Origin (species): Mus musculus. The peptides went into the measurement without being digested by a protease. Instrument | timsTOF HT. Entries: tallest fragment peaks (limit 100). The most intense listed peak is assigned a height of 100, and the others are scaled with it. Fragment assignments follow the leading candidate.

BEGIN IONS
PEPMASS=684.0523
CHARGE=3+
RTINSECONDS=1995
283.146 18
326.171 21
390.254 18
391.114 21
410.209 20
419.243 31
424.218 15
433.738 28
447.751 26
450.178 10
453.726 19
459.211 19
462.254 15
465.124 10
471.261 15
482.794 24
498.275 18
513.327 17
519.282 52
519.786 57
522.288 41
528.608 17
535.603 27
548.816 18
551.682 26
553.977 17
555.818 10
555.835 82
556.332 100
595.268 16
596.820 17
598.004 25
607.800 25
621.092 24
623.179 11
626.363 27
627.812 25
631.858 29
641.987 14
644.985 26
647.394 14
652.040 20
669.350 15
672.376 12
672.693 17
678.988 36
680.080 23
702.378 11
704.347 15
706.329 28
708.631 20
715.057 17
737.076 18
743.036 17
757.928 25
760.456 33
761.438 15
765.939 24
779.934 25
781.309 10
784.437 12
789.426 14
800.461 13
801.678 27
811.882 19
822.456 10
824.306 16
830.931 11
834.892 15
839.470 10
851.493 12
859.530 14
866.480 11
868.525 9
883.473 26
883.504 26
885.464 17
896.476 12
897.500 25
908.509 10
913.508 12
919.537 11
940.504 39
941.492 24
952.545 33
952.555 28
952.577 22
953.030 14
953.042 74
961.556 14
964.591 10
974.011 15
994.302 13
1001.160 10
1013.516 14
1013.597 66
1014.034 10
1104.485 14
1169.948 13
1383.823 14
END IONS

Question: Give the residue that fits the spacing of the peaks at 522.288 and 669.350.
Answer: A difference of 147.062 is observed; it matches phenylalanine (F), residue mass 147.068.

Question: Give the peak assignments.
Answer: 760.456 -> y(7)+, 859.530 -> y(8)+ +V, 1013.597 -> y(10)+ +PG, 555.835 -> y(11)++ +P, 522.288 -> b(4)+, 669.350 -> b(5)+ +F, 883.473 -> b(7)+ +LT, 940.504 -> b(8)+ +G, 519.282 -> b(9)++ +P, 839.470 -> b(16)++, 952.545 -> b(18)++ +LI, 626.363 -> y(13)-NH3++, 326.171 -> b(5)-H2O++, 433.738 -> b(7)-NH3++, 779.934 -> b(15)-H2O++, 830.931 -> b(16)-NH3++, 519.786 -> b(9)++ 13C, 556.332 -> y(11)++ 13C

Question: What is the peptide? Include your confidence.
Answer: [Acetyl]-SRHVFLTGPPGVGKTTLIQ
Match probability: 0.99

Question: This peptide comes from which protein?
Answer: Cancer-related nucleoside-triphosphatase homolog (Ntpcr, Q9CQA9), residues 2 to 20.

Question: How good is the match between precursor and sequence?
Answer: Referenced to the computed m/z of 684.0530, the error is -1.0 ppm.

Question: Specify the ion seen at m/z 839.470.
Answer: m/z 839.470 is b(16)++: the first 16 residues (SRHVFLTGPPGVGKTT), charge 2+.